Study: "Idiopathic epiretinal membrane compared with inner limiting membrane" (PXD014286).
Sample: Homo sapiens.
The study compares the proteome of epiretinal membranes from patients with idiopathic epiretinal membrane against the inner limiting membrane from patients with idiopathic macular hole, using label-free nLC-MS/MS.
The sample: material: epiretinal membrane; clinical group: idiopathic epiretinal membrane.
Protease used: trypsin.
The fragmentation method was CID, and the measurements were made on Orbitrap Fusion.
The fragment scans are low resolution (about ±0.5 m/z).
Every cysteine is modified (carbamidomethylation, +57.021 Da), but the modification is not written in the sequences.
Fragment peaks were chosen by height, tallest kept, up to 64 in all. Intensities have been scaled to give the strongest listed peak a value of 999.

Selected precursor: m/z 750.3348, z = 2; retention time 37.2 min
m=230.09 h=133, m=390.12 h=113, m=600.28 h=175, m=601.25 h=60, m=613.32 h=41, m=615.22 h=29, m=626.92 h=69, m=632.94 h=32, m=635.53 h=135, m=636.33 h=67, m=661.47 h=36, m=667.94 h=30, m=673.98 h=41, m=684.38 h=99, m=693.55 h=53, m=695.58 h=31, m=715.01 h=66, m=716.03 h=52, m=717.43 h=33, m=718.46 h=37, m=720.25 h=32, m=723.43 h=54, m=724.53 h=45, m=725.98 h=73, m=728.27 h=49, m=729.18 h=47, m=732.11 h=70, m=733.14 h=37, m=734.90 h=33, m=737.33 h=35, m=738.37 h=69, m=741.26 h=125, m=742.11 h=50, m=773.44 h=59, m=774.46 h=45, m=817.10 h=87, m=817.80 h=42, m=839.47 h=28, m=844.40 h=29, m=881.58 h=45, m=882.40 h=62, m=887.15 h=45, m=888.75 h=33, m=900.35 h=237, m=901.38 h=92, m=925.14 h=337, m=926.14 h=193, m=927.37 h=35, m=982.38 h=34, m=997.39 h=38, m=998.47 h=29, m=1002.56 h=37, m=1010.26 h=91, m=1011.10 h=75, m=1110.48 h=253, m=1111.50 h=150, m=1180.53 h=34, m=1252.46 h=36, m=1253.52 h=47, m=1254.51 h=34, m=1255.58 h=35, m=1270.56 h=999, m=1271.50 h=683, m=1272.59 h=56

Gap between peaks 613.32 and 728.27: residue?
Taking the difference yields 114.95, in agreement with aspartate (D), residue mass 115.03.

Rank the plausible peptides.
GTIGFHDGDPLCPN
Confidence: secure, 99%
Competing matches: none close

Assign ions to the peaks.
230.09: y2+; 390.12: y3+; 600.28: y5+; 613.32: b6+; 728.27: b7+; 900.35: b9+; 997.39: b10+; 1110.48: b11+; 1270.56: b12+; 684.38: b13++; 882.40: b9-H2O+; 1252.46: b12-H2O+; 741.26: precursor-H2O++; 601.25: y5+ M+1; 901.38: b9+ M+1; 998.47: b10+ M+1; 1111.50: b11+ M+1; 1271.50: b12+ M+1

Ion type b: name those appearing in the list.
b6, b7, b9, b10, b11, b12 and b13.